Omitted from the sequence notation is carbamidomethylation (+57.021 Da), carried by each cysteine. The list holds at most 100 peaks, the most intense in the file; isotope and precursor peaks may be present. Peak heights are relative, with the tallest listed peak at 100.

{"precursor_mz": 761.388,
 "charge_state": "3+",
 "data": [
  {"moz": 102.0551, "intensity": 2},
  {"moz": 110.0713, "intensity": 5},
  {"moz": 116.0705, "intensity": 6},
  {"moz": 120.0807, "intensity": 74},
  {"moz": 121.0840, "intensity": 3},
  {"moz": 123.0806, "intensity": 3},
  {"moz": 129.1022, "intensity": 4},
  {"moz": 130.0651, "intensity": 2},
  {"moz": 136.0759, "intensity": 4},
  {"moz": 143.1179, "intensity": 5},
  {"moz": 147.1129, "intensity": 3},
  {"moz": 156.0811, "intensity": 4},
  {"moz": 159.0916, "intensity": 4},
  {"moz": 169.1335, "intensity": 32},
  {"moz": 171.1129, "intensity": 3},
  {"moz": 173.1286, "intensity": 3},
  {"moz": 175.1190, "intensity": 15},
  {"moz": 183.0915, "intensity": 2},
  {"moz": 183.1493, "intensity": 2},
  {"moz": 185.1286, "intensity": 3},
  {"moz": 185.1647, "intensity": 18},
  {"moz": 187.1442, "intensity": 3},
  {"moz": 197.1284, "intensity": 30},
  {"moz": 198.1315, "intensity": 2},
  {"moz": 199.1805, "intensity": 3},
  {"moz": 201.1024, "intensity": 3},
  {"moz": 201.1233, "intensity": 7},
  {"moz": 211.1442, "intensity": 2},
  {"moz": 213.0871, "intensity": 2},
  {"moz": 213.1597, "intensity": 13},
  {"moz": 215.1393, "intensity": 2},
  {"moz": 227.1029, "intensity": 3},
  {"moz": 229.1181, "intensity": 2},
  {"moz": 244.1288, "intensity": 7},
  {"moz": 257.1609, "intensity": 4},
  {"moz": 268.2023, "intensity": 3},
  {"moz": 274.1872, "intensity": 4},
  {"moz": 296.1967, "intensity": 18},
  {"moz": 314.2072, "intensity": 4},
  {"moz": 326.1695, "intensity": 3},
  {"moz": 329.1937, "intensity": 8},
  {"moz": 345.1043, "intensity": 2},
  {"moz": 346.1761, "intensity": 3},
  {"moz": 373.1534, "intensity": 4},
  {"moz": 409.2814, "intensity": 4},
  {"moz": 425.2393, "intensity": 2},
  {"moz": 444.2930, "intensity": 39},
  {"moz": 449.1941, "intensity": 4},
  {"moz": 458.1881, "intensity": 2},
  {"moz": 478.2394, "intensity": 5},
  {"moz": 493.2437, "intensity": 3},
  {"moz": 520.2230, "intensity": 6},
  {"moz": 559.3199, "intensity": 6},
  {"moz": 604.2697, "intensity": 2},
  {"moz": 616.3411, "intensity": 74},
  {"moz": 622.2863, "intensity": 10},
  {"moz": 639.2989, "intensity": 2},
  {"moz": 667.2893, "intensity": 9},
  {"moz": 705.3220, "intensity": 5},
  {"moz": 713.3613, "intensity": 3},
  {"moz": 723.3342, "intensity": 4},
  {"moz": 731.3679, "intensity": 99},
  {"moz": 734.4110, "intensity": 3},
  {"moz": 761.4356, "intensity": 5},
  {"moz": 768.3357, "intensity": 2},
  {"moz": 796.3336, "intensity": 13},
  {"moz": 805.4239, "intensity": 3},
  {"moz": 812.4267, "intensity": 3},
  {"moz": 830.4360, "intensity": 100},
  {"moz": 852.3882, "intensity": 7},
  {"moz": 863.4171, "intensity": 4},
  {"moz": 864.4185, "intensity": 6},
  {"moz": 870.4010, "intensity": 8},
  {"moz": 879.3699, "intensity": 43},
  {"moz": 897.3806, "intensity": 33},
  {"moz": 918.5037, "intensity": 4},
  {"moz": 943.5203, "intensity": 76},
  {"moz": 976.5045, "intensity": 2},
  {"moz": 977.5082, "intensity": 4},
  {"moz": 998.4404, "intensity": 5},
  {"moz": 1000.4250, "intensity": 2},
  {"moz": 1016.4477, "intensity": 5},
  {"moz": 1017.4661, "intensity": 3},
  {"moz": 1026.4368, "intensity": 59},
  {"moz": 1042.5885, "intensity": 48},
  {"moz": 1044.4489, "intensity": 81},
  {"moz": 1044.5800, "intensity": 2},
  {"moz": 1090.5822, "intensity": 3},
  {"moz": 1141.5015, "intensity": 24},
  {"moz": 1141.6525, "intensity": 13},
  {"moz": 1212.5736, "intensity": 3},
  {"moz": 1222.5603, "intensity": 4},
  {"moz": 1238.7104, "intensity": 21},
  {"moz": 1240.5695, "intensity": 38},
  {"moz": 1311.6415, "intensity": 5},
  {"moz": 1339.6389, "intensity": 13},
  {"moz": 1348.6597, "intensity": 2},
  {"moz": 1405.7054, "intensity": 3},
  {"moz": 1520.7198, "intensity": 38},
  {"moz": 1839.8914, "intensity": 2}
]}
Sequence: [+43.0058]-MPTFFETFPVVLVDGDGIVR
How sure: 70%
Explained peaks: 175.1190 is y1 +R | 274.1872 is y2 +V | 444.2930 is y4 +GI | 559.3199 is y5 +D | 616.3411 is y6 +G | 731.3679 is y7 +D | 830.4360 is y8 +V | 943.5203 is y9 +L | 1042.5885 is y10 +V | 1141.6525 is y11 +V | 1238.7104 is y12 +P | 373.1534 is b3 +[+43.0058]-MPT | 520.2230 is b4 +F | 667.2893 is b5 +F | 796.3336 is b6 +E | 897.3806 is b7 +T | 1044.4489 is b8 +F | 1141.5015 is b9 +P | 1240.5695 is b10 +V | 1339.6389 is b11 +V | 257.1609 is y2-NH3 | 713.3613 is y7-H2O | 812.4267 is y8-H2O | 879.3699 is b7-H2O | 1026.4368 is b8-H2O | 1222.5603 is b10-H2O | 639.2989 is a5 | 768.3357 is a6 | 1016.4477 is a8 | 1212.5736 is a10 | 1311.6415 is a11 | 143.1179 is int GI-CO | 169.1335 is int PV-CO | 171.1129 is int GI | 185.1647 is int VL-CO | 197.1284 is int PV | 213.1597 is int VL | 296.1967 is int PVV | 345.1043 is int DGDG | 346.1761 is int PTF | 409.2814 is int PVVL | 493.2437 is int PTFF | 622.2863 is int PTFFE | 723.3342 is int PTFFET | 102.0551 is imm. E | 120.0807 is imm. F | 121.0840 is imm. F 13C | 198.1315 is int PV 13C

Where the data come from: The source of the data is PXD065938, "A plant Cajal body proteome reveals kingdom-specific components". Sample: Nicotiana benthamiana. Conditions of this sample: material: leaf nuclear fractions and isolated Cajal bodies; extract: fluorescence-activated sorted nuclei and particles, crosslink reversed; method: label-free, Orbitrap Exploris 480, top20 HCD; pooled peak list. Cleaved with trypsin. Processing: isotope clusters collapsed and converted to charge 1; other peaks left as measured.